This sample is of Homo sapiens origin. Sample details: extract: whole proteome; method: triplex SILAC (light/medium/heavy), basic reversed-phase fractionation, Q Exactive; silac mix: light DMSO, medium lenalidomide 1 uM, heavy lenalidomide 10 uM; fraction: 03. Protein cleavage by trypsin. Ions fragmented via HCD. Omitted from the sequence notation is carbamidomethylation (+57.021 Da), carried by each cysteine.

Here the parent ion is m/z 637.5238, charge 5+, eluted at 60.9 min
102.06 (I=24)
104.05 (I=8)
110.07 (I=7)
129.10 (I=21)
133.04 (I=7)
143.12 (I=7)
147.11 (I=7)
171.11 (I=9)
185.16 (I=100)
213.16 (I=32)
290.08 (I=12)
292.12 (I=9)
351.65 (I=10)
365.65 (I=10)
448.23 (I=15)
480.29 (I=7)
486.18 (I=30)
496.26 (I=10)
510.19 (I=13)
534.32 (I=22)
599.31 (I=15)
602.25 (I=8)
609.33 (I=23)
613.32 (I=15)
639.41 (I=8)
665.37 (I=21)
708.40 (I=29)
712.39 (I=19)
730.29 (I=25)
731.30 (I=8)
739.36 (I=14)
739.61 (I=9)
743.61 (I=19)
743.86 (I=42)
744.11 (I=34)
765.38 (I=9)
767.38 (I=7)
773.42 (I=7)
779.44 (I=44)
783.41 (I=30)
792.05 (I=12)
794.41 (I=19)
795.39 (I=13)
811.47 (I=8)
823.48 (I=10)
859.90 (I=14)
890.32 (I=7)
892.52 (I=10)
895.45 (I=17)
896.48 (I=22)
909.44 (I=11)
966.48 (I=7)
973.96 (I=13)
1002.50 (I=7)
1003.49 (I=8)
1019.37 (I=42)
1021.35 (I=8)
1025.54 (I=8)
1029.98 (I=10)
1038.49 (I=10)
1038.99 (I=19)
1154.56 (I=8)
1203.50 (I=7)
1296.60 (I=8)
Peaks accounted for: Imm-E (102.06) | Imm-M (104.05) | Imm-H (110.07) | y1-H2O (129.10) | y1 (147.11) | a2 (185.16) | b2 (213.16) | y8++ (448.23) | y5 (534.32) | y6 (665.37) | y7 (794.41) | y16++ (795.39) | b9 (811.47) | y17++ (859.90) | y8 (895.45) | y18++ (909.44) | y9 (966.48) | y19++ (973.96) | y20++ (1038.49) | y20++ isotope (1038.99) | y13 (1296.60)
Peptide: VLGGLGKDAPSLEEVEGHVADGSATEMGTTKK - 0.90
Mods: none | Calculated monoisotopic mass: 3182.5765 Da | Share of listed intensity explained: 38% | Backbone bonds with an ion: 14 of 31 | Protein match: Condensin complex subunit 2 (NCAPH, Q15003)